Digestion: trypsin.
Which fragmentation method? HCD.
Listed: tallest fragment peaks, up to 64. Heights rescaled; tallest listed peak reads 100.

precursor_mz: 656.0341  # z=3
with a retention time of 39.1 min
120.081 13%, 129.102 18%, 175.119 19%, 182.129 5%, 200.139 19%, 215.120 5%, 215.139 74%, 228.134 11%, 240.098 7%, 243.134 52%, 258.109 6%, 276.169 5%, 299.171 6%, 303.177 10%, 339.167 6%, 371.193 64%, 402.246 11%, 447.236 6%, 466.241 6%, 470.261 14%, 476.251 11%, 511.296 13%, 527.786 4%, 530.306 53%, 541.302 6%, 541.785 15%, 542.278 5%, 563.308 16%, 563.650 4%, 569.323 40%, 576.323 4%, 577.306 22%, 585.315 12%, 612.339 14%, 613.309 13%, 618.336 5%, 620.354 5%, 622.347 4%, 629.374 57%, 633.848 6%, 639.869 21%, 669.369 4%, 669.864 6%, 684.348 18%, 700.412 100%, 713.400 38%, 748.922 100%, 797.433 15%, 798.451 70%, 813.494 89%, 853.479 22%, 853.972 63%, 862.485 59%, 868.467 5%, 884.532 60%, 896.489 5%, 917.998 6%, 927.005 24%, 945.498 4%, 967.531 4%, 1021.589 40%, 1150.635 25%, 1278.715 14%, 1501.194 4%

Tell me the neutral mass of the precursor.
The value is 1965.080 Da, the product of (m/z − 1.00728) and 3.

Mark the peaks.
* 748.922 = y13^2
* 700.412 = y6
* 813.494 = y7
* 215.139 = a2
* 798.451 = y14^2
* 371.193 = b3
* 853.972 = y15-NH3^2
* 884.532 = y8
* 862.485 = y15^2
* 629.374 = y5
* 530.306 = y4
* 243.134 = b2
* 1021.589 = y9
* 713.400 = y12^2
* 1150.635 = y10
* 927.005 = y16^2
* 577.306 = b10^2
* 853.479 = y15-H2O^2
* 639.869 = y11^2
* 200.139 = internal QV-CO
* 175.119 = y1
* 541.785 = b9^2
* 470.261 = b4
* 511.296 = y9^2
* 120.081 = imm F
* 476.251 = internal AFKE
* 228.134 = internal QV
* 402.246 = y3
* 303.177 = y2
* 240.098 = internal EQ-H2O
* 258.109 = internal EQ
* 633.848 = b11^2
* 917.998 = y16-H2O^2
* 541.302 = b5
* 299.171 = internal QVA
* 466.241 = internal KEHA
* 618.336 = y16^3
* 896.489 = b16^2
* 276.169 = internal FK
* 945.498 = b8
* 669.369 = b12^2

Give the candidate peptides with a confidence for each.
LEQVAFKEHALAVQVQR, confident, 99%